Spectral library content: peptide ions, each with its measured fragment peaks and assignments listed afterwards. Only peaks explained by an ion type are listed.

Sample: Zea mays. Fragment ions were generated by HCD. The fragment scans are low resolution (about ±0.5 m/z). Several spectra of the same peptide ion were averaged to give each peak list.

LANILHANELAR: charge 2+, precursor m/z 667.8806
- 1150.74 | 82 = y_10
- 1036.71 | 121 = y_9
- 976.58 | 76 = b_9
- 924.66 | 228 = y_8 M+1
- 923.62 | 657 = y_8
- 811.47 | 360 = y_7 M+1
- 810.47 | 999 = y_7
- 793.53 | 72 = y_7-NH3
- 674.50 | 143 = y_6 M+1
- 673.47 | 407 = y_6
- 662.51 | 75 = b_6
- 611.52 | 92 = y_11++
- 602.47 | 163 = y_5
- 575.97 | 230 = y_10++
- 525.41 | 52 = b_5
- 497.41 | 59 = a_5
- 488.29 | 101 = y_4
- 462.50 | 140 = y_8++
- 412.32 | 206 = b_4
- 384.29 | 298 = a_4
- 367.27 | 116 = b_7++
- 359.27 | 116 = y_3
- 299.24 | 472 = b_3
- 246.22 | 55 = y_2
- 228.18 | 125 = y_2-H2O
- 185.22 | 194 = b_2
- 175.14 | 222 = y_1
- 157.16 | 87 = a_2 or y_1-H2O
Assignment confidence: near certain, 99%

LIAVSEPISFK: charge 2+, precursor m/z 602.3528
- 978.46 | 379 = y_9 M+1
- 977.46 | 753 = y_9
- 907.38 | 88 = y_8 M+1
- 906.42 | 190 = y_8
- 808.37 | 171 = y_7 M+1
- 807.37 | 355 = y_7
- 806.42 | 81 = b_8-NH3
- 591.30 | 498 = y_5
- 381.12 | 267 = y_3
- 227.13 | 491 = b_2
- 199.15 | 999 = a_2
Assignment confidence: near certain, 99%

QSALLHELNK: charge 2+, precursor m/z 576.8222
- 1024.64 | 81 = y_9
- 1007.64 | 40 = y_9-NH3
- 989.57 | 100 = b_9-NH3
- 938.73 | 57 = y_8 M+1
- 937.63 | 157 = y_8
- 874.56 | 60 = b_8-H2O
- 867.58 | 43 = y_7 M+1
- 866.60 | 119 = y_7
- 763.45 | 69 = b_7-NH3 M+1
- 762.46 | 289 = b_7-NH3
- 761.47 | 100 = b_7-H2O
- 754.52 | 71 = y_6 M+1
- 753.54 | 293 = y_6
- 641.47 | 81 = y_5 M+1
- 640.44 | 472 = y_5
- 633.46 | 125 = b_6-NH3
- 632.48 | 98 = b_6-H2O
- 623.45 | 77 = y_5-NH3
- 568.06 | 999 = precursor-H2O++
- 504.40 | 41 = y_4 M+1
- 503.45 | 206 = y_4
- 495.34 | 236 = b_5-H2O
- 485.36 | 101 = y_4-H2O or a_5
- 469.32 | 39 = y_8++
- 400.32 | 39 = b_4
- 383.21 | 164 = b_4-NH3
- 377.24 | 39 = y_6++
- 374.28 | 160 = y_3
- 357.25 | 44 = y_3-NH3
- 287.19 | 126 = b_3
- 269.17 | 145 = b_3-H2O
- 261.20 | 202 = y_2
- 244.19 | 174 = y_2-NH3
- 243.25 | 62 = y_2-H2O
- 216.08 | 118 = b_2
- 198.09 | 152 = b_2-H2O
- 188.19 | 59 = a_2
- 147.15 | 234 = y_1
- 130.16 | 116 = y_1-NH3
Assignment confidence: near certain, 99%

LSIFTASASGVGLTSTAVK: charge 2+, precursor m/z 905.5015
- 1350.83 | 405 = y_15 M+1
- 1349.84 | 526 = y_15
- 1249.74 | 387 = y_14 M+1
- 1248.76 | 648 = y_14
- 1178.72 | 623 = y_13 M+1
- 1177.70 | 999 = y_13
- 1090.70 | 546 = y_12
- 1020.65 | 570 = y_11 M+1
- 1019.67 | 938 = y_11
- 933.64 | 338 = y_10 M+1
- 932.63 | 658 = y_10
- 777.54 | 370 = y_8 M+1
- 776.55 | 824 = y_8
- 606.43 | 398 = y_6
Assignment confidence: near certain, 99%

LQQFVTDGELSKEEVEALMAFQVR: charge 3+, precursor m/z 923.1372
- 1422.90 | 267 = y_12 M+1
- 1421.82 | 337 = y_12
- 1293.84 | 255 = y_11 M+1
- 1292.74 | 389 = y_11
- 1263.94 | 527 = y_22++
- 1199.94 | 592 = y_21++
- 1164.65 | 231 = y_10 M+1
- 1163.66 | 420 = y_10
- 1126.37 | 401 = y_20++
- 1076.70 | 490 = y_19++
- 1065.62 | 362 = y_9 M+1
- 1064.63 | 818 = y_9
- 1026.06 | 193 = y_18++
- 1018.64 | 168 = b_9
- 1001.54 | 166 = b_9-NH3
- 968.75 | 385 = y_17++
- 952.52 | 202 = b_17++
- 943.78 | 161 = b_17-H2O++
- 936.61 | 194 = y_8 M+1
- 935.54 | 709 = y_8
- 875.74 | 214 = y_15++
- 865.58 | 298 = y_7 M+1
- 864.60 | 809 = y_7
- 819.01 | 196 = y_14++
- 815.52 | 183 = b_7-NH3
- 775.62 | 164 = y_13++
- 752.54 | 398 = y_6 M+1
- 751.49 | 999 = y_6
- 621.47 | 224 = y_5 M+1
- 620.48 | 851 = y_5
- 616.44 | 174 = b_5
- 588.41 | 164 = a_5
- 550.44 | 164 = y_4 M+1
- 549.46 | 500 = y_4
- 517.38 | 195 = b_4
- 402.27 | 224 = y_3
- 370.30 | 464 = b_3
- 242.16 | 657 = b_2
- 175.21 | 389 = y_1
Assignment confidence: near certain, 99%